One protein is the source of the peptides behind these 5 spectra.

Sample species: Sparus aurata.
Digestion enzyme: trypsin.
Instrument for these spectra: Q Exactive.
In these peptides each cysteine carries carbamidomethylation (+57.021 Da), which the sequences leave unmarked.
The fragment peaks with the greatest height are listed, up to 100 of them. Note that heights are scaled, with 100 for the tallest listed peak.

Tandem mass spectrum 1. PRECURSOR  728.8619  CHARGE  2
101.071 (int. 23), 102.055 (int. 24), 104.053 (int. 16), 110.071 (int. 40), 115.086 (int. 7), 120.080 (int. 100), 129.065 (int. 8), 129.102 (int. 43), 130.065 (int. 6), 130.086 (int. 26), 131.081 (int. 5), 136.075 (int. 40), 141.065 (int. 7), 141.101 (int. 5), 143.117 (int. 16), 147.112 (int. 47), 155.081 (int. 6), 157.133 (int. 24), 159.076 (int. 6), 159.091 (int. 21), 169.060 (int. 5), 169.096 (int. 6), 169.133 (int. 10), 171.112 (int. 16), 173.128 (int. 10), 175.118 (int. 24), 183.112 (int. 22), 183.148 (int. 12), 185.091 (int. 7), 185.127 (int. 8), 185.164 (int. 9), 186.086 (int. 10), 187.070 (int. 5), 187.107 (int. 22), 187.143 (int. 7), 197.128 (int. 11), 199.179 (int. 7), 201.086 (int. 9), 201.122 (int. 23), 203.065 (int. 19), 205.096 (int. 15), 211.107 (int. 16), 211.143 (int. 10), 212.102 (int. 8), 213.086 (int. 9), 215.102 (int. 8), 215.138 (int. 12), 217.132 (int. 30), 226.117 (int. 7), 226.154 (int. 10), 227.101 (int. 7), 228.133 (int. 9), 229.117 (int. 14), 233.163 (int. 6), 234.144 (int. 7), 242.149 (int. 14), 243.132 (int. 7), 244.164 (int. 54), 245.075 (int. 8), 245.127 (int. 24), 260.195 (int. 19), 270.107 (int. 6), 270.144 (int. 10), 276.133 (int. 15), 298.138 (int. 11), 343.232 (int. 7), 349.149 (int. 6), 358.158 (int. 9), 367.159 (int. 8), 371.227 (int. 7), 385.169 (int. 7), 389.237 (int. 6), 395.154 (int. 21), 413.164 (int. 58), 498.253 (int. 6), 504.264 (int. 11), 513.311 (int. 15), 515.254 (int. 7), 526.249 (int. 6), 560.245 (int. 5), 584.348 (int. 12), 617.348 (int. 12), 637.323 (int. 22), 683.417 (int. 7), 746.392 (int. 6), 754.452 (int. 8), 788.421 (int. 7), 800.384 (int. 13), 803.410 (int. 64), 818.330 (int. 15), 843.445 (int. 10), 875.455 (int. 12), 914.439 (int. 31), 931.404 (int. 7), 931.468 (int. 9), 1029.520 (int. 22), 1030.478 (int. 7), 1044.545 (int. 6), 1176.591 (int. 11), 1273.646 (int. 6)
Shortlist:
- (pyro)-QVSDLQGELDELK | 99%
Annotation: 803.410 [y7], 413.164 [b4], 147.112 [y1], 129.102 [y1-H2O], 914.439 [y8-NH3], 130.086 [y1-NH3], 102.055 [imm(E)], 101.071 [imm(Q)], 183.112 [a2], 395.154 [b4-H2O], 260.195 [y2], 211.107 [b2], 617.348 [y5], 298.138 [b3], 504.264 [y4], 270.144 [a3], 931.468 [y8], 358.158 [internal-ELD], 371.227 [y3-H2O], 385.169 [a4], 526.249 [b5], 389.237 [y3], 746.392 [y6], 498.253 [a5], 1044.545 [y9]
Likely also present: ALPFWEEEIVPK, 2+, precursor 729.39. Ions: 185.127 [b2], 244.164 [y2], 343.232 [y3], 843.445 [y7], 1029.520 [y8], 1176.591 [y9], 1273.646 [y10]

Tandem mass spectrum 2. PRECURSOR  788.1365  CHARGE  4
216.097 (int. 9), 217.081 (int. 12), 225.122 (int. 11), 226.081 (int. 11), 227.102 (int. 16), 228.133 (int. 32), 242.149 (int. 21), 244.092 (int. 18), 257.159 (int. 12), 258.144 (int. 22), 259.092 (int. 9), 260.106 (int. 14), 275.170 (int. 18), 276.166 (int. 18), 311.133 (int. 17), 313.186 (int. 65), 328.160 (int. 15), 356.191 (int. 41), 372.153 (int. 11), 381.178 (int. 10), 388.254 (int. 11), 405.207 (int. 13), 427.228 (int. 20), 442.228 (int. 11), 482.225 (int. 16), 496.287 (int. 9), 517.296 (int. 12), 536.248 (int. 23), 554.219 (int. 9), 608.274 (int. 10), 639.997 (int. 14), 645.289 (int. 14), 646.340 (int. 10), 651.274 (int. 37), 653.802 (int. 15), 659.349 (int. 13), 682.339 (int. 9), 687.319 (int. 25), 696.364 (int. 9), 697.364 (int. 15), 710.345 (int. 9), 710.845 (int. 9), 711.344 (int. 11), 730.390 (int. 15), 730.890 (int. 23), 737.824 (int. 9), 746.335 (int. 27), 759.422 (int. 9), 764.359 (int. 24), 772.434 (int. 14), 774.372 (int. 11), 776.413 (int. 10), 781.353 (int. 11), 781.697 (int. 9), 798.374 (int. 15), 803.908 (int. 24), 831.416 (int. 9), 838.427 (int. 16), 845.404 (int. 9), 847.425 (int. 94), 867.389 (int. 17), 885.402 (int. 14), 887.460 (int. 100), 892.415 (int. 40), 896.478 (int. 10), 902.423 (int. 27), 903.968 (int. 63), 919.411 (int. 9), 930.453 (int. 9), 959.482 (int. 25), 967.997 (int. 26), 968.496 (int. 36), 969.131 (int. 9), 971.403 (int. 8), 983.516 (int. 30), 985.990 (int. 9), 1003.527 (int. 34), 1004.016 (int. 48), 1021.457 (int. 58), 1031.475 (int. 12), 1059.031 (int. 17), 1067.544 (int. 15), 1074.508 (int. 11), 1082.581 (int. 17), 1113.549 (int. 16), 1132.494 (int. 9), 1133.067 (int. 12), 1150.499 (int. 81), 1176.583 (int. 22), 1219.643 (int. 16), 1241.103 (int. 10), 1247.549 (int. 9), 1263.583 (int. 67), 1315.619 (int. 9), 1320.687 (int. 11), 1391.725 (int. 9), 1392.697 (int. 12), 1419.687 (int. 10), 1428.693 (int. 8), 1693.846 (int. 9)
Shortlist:
- NLQAQNESMQAQISSQATHVSHIEEIQK | 99%
Annotation: 847.425 [y15++], 313.186 [internal-LQA], 903.968 [y16++], 356.191 [b3], 968.496 [y17++ iso1], 228.133 [b2], 983.516 [y8], 967.997 [y17++], 959.482 [y17-NH3++], 803.908 [y14++], 258.144 [y2-NH3], 1176.583 [y21++], 427.228 [b4], 275.170 [y2], 867.389 [b8-H2O], 1059.031 [y19-NH3++], 1082.581 [y9], 838.427 [y15-H2O++], 1219.643 [y10], 1067.544 [y19++], 328.160 [internal-QAQ], 798.374 [b7], 885.402 [b8], 257.159 [y2-H2O], 1133.067 [y20++], 517.296 [y4], 388.254 [y3], 781.353 [b7-NH3], 1320.687 [y11], 372.153 [internal-QNE], 646.340 [y5], 1241.103 [y22++], 896.478 [y7], 1693.846 [y15], 696.364 [y12++], 1391.725 [y12], 759.422 [y6]

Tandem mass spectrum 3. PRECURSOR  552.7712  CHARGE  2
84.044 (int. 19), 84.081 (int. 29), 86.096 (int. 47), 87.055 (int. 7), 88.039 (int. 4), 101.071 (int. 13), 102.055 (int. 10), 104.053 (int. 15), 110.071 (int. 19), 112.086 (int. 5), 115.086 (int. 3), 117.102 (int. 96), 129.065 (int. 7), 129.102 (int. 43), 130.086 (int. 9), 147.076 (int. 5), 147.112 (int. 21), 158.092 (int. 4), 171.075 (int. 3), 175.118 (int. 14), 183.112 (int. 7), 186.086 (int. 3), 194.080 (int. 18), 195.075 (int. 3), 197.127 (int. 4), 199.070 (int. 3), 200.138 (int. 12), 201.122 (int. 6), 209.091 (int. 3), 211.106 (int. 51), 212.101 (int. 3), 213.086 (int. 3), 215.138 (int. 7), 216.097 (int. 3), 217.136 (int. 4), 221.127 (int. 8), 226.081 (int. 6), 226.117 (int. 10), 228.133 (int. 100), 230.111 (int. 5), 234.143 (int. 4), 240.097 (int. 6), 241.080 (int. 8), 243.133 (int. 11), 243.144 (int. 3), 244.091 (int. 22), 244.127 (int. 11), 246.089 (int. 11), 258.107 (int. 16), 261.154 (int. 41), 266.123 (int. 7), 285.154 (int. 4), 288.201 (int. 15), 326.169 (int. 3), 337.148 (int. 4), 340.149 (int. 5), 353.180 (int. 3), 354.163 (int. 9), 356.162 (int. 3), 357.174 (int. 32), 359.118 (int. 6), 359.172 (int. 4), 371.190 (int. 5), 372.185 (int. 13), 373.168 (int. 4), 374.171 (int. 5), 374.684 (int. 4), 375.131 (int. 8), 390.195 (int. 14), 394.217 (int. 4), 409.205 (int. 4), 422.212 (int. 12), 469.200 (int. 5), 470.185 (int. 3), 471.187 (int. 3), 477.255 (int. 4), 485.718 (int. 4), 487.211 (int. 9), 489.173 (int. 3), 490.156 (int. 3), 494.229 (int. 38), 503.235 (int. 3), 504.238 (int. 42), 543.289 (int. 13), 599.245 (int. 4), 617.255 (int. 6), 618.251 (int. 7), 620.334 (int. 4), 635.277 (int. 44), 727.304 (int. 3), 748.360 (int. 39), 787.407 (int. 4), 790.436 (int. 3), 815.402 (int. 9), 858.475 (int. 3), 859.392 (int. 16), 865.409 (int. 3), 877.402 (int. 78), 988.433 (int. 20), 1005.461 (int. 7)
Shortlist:
- VQELMNENK | 99%
Annotation: 228.133 [b2], 877.402 [y7], 211.106 [b2-NH3], 86.096 [imm(L/I)], 635.277 [y5], 129.102 [y1-H2O], 504.238 [y4], 261.154 [y2], 748.360 [y6], 494.229 [y8-H2O++], 357.174 [b3], 84.081 [imm(K-NH3)], 244.091 [internal-NE], 147.112 [y1], 988.433 [y8-NH3], 84.044 [imm(E-H2O)], 258.107 [internal-QE], 859.392 [y7-H2O], 104.053 [imm(M)], 390.195 [y3], 372.185 [y3-H2O], 101.071 [imm(Q)], 200.138 [a2], 243.133 [internal-EL], 244.127 [y2-NH3], 246.089 [internal-MN], 102.055 [imm(E)], 487.211 [y4-NH3], 130.086 [y1-NH3], 375.131 [internal-MNE], 215.138 [internal-EL-CO], 618.251 [y5-NH3], 1005.461 [y8], 87.055 [imm(N)], 226.081 [internal-NE-H2O], 240.097 [internal-QE-H2O], 340.149 [b3-NH3], 230.111 [internal-QE-CO], 371.190 [internal-QEL], 374.171 [internal-ELM], 373.168 [y3-NH3], 374.684 [y6++], 359.172 [internal-LMN], 216.097 [internal-NE-CO], 489.173 [internal-MNEN], 503.235 [y8++], 356.162 [internal-ELM-H2O], 243.144 [y2-H2O], 353.180 [internal-QEL-H2O]

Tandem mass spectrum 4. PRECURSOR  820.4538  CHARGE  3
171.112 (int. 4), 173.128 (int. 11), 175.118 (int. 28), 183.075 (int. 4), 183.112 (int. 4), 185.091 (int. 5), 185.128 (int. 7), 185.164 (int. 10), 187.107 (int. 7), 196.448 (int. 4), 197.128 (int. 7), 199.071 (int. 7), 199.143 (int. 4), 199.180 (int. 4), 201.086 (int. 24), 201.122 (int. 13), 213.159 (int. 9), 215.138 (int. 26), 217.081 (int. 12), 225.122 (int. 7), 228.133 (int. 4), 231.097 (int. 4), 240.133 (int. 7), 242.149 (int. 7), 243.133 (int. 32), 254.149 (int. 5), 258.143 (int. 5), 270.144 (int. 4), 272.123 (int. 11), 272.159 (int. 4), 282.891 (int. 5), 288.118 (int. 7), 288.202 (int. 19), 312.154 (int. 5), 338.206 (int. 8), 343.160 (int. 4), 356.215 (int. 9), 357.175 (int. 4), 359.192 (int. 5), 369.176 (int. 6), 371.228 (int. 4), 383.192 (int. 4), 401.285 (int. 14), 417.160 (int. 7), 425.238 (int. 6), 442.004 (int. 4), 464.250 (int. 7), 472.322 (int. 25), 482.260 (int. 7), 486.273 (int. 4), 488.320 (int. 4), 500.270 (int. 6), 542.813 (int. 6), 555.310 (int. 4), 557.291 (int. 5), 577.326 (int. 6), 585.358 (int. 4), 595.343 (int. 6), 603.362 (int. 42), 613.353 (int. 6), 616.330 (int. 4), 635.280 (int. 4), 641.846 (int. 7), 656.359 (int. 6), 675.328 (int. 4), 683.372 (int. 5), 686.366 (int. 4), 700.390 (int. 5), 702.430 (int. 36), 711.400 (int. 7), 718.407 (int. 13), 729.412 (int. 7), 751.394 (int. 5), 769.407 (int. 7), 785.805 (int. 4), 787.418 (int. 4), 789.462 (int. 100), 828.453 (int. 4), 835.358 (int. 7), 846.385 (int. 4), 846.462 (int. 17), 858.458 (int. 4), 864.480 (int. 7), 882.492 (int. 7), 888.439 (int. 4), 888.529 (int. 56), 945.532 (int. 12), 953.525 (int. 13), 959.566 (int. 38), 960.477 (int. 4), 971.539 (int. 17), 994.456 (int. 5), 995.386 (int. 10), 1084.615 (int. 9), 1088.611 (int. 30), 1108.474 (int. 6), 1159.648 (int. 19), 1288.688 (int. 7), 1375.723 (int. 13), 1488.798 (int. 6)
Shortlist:
- ELLSGLSSLALSEAEAVSVMALLR | 99%
Annotation: 789.462 [y7], 888.529 [y8], 603.362 [y5], 959.566 [y9], 702.430 [y6], 243.133 [b2], 1088.611 [y10], 175.118 [y1], 215.138 [a2], 472.322 [y4], 201.086 [internal-EA], 288.202 [y2], 1159.648 [y11], 971.539 [b10], 401.285 [y3], 201.122 [internal-LS], 1375.723 [y13], 953.525 [b10-H2O], 217.081 [internal-SE], 173.128 [internal-LS-CO], 272.123 [internal-AEA], 356.215 [b3], 1084.615 [b11], 338.206 [b3-H2O], 288.118 [internal-SEA], 240.133 [internal-LSG-H2O], 1288.688 [y12], 185.128 [internal-LA], 187.107 [internal-VS], 882.492 [b9-H2O], 417.160 [internal-SEAE], 482.260 [b5-H2O], 199.071 [internal-SE-H2O], 769.407 [b8-H2O], 225.122 [b2-H2O], 613.353 [b6], 425.238 [b4-H2O], 500.270 [b5], 1488.798 [y14], 595.343 [b6-H2O], 258.143 [internal-LSG], 359.192 [internal-SSLA], 700.390 [b7], 254.149 [internal-SLA-H2O], 183.112 [internal-LS-H2O], 787.418 [b8], 371.228 [internal-LLSG], 585.358 [a6], 171.112 [internal-GL], 183.075 [internal-EA-H2O], 272.159 [internal-SLA], 828.453 [y16-NH3++]

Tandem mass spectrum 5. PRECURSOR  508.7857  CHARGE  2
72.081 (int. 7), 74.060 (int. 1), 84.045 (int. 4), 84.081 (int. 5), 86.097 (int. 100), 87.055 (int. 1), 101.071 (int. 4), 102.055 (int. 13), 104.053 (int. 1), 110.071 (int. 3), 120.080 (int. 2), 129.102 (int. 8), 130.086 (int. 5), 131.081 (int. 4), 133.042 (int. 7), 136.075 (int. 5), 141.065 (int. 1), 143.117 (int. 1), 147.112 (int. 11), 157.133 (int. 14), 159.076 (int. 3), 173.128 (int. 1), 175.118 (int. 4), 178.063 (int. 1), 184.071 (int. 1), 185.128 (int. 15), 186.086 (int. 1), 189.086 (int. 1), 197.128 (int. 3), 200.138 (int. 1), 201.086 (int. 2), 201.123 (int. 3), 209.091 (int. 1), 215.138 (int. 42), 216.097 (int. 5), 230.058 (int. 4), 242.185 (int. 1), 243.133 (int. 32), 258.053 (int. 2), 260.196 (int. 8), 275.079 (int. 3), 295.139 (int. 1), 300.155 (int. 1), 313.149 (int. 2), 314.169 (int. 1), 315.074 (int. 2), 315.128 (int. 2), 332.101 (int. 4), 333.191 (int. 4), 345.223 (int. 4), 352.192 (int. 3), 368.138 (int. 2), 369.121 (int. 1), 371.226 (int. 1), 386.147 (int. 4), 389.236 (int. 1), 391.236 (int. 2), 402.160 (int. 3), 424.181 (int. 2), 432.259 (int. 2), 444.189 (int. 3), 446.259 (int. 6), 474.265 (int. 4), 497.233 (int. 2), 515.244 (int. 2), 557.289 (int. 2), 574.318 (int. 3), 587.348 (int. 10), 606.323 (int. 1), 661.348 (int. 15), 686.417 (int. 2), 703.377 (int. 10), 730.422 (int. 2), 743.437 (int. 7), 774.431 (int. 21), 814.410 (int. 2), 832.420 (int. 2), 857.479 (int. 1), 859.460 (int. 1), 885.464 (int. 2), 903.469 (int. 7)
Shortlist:
- LELSQGELK | 99%
Annotation: 86.097 [imm(L/I)], 215.138 [a2], 243.133 [b2], 774.431 [y7], 661.348 [y6], 102.055 [imm(E)], 147.112 [y1], 260.196 [y2], 129.102 [y1-H2O], 903.469 [y8], 446.259 [y4], 84.081 [imm(K-NH3)], 130.086 [y1-NH3], 216.097 [internal-SQ], 84.045 [imm(E-H2O)], 101.071 [imm(Q)], 201.123 [internal-LS], 402.160 [internal-SQGE], 574.318 [y5], 315.128 [internal-QGE], 885.464 [y8-H2O], 557.289 [y5-NH3], 242.185 [y2-H2O], 300.155 [internal-GEL], 173.128 [internal-LS-CO], 186.086 [internal-QG], 371.226 [y3-H2O], 389.236 [y3]
Likely also present: LAEPSQMLK, 2+, precursor 508.78. Ions: 185.128 [b2], 314.169 [b3], 391.236 [y3], 606.323 [y5], 703.377 [y6], 832.420 [y7]

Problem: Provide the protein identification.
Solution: Kinectin 1 (KTN1, A0A671USX8).

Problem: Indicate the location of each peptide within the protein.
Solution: ELLSGLSSLALSEAEAVSVMALLR (330-353), VQELMNENK (624-632), NLQAQNESMQAQISSQATHVSHIEEIQK (633-660), QVSDLQGELDELK (914-926), LELSQGELK (1077-1085).

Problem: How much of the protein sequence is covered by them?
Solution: Sequence coverage is 7% (83 of 1271 residues).